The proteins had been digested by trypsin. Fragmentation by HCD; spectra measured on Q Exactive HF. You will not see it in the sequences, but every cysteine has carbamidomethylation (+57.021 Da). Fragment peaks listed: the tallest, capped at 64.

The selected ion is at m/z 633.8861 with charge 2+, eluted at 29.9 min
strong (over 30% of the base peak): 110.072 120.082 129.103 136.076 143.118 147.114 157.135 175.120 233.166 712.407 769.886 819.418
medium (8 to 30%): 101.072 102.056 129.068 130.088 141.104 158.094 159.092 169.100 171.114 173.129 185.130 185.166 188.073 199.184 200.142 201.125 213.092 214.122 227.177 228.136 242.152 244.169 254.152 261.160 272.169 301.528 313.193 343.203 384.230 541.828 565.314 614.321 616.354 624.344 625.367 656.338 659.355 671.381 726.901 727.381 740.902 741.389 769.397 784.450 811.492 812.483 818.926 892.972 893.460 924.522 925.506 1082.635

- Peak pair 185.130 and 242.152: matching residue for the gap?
  Measured gap 57.022 versus residue mass 57.021: a match to glycine (G).

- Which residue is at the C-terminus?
  Arginine, symbol R.

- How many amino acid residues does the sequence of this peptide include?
  It contains 12 residues.

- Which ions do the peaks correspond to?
  y1 +R at 175.120, y5 at 625.367, y6 +S at 712.407, y7 +V at 811.492, y10 +GTL at 1082.635, y10++ at 541.828, b2 +AL at 185.130, b3 +G at 242.152, b4 +T at 343.203, y1-NH3 at 158.094, a2 at 157.135, imm(H) at 110.072

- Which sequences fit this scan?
  ALGTLVSHVTLR, firm

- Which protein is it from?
  Stalled ribosome sensor GCN1 (GCN1, Q92616), residues 915 to 926.

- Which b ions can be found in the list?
  b2, b3 and b4.

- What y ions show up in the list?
  y1, y5, y6, y7 and y10.